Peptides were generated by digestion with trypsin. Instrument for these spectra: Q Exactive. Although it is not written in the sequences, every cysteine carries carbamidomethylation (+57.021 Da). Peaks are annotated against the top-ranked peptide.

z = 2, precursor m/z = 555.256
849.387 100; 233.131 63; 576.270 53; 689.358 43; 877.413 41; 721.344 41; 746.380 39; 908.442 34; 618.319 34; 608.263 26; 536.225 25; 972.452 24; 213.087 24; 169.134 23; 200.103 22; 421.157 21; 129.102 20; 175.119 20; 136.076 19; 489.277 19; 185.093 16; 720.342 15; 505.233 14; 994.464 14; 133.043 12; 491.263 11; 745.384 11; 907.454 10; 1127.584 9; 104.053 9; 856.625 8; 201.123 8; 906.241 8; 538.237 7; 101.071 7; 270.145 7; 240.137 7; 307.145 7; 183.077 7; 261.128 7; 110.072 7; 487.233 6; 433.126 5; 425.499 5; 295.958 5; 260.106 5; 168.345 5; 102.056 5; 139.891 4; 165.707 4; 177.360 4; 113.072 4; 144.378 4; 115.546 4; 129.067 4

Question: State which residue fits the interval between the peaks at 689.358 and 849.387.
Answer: The gap equals 160.029 and corresponds to cysteine (C) with carbamidomethylation, which has a residue mass of 160.031.

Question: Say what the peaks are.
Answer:
m/z 102.056: imm. E
m/z 104.053: imm. M
m/z 133.043: imm. C(cam)
m/z 175.119: y1
m/z 233.131: a2
m/z 261.128: b2
m/z 421.157: b3
m/z 505.233: y4
m/z 576.270: y5
m/z 689.358: y6
m/z 849.387: y7

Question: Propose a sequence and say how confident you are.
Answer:
- M[+15.9949]LCLANSER, probability 99%

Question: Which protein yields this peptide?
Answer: Dynein heavy chain at 16F (Dhc16F, Q9VWZ3), residues 1797 to 1805.

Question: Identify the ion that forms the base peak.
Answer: The m/z 849.387 peak is y7, meaning the last 7 residues (CLANSER), charge 1+.

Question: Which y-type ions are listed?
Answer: y1, y4, y5, y6 and y7.

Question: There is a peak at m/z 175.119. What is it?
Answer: At m/z 175.119: y1, corresponding to the last residue (R), charge 1+.